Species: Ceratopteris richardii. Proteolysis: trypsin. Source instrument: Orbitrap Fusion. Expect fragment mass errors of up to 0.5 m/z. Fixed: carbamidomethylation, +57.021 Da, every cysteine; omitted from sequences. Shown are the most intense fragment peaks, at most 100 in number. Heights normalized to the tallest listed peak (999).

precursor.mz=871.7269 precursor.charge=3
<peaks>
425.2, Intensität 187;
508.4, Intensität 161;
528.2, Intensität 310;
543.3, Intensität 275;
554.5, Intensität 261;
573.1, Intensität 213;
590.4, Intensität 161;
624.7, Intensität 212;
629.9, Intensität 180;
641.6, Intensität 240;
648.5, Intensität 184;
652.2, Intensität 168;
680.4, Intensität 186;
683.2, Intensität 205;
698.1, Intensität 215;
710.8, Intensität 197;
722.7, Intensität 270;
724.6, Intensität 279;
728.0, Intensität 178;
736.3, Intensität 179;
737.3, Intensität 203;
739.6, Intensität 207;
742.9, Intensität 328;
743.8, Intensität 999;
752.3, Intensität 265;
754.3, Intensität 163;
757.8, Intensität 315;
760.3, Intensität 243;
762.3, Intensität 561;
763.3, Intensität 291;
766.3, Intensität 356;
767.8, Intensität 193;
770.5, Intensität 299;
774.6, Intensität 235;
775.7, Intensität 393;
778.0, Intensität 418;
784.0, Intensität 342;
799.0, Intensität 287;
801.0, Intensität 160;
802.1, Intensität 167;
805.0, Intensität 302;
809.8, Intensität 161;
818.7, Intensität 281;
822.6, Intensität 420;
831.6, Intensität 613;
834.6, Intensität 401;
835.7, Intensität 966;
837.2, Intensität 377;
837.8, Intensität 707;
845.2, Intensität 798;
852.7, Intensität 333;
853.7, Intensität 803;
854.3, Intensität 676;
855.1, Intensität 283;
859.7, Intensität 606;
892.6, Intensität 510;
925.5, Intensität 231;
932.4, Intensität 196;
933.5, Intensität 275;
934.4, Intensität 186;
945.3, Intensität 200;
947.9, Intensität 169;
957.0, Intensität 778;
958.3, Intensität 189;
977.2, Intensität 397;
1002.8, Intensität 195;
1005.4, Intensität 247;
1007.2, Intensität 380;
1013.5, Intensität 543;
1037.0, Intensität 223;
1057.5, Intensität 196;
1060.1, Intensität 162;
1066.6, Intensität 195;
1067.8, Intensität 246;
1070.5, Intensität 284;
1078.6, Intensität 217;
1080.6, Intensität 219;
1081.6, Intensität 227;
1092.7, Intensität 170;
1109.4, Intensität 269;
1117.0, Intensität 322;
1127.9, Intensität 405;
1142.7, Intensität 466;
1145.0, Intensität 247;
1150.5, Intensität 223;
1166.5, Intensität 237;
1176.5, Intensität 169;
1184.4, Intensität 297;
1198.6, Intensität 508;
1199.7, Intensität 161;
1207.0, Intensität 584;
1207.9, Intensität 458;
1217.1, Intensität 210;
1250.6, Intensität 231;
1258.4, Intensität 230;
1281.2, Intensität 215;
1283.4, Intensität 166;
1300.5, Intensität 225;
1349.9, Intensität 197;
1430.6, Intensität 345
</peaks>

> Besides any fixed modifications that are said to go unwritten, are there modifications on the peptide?
Yes, it carries oxidation on M22.

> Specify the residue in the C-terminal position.
Lysine (K).

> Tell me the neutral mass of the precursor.
M = (m/z − 1.00728) × 3 = 2612.159 Da.

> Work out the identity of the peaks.
- y16^2, 892.6
- y17^2, 957.0
- y18^2, 1013.5
- y20^2, 1142.7
- y21^2, 1207.0
- y22^2, 1250.6
- b19^2, 1081.6
- b6-18, 683.2
- y14^2 or y20^3, 762.3

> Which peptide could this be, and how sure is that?
ISEEEIEFLTQGGDPYSHESAM(+15.99)K, probability 99%

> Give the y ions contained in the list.
y16, y17, y18, y20, y21 and y22.